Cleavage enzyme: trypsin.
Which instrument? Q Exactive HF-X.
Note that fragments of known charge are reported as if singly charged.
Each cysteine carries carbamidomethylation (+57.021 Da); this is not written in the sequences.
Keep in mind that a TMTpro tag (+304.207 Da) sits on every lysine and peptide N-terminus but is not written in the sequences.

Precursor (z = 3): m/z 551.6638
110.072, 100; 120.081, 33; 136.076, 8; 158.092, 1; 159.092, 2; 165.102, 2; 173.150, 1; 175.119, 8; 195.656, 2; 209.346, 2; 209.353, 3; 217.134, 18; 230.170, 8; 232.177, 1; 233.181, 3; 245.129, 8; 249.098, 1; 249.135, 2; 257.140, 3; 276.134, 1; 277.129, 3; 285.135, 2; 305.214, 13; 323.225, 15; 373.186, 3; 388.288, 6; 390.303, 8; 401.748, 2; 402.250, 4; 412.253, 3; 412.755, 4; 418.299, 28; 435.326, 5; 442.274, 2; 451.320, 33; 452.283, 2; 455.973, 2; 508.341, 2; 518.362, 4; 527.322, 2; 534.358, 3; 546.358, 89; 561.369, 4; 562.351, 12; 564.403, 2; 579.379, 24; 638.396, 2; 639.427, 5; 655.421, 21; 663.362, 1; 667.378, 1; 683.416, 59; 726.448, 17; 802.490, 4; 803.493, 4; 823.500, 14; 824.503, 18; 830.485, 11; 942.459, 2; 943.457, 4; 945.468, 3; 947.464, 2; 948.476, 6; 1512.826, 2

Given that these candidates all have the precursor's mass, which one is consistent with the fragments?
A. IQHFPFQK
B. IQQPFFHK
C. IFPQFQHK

A, i.e. IQHFPFQK.

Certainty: 99%
Identified fragments: Imm-H at 110.072, b2 at 546.358, b3 at 683.416, y1 at 451.320, Imm-F at 120.081, b1 at 418.299, y2 at 579.379, a3 at 655.421, int. FP-CO at 217.134, y3 at 726.448, y4 at 823.500, whole tag at 305.214, y2-NH3 at 562.351, b4 at 830.485, int. FP at 245.129, a1 at 390.303, a2 at 518.362, y2-H2O at 561.369, a4 at 802.490, int. PFQ at 373.186, int. HF-CO at 257.140, y4²⁺ at 412.253, int. HF at 285.135, int. FQ at 276.134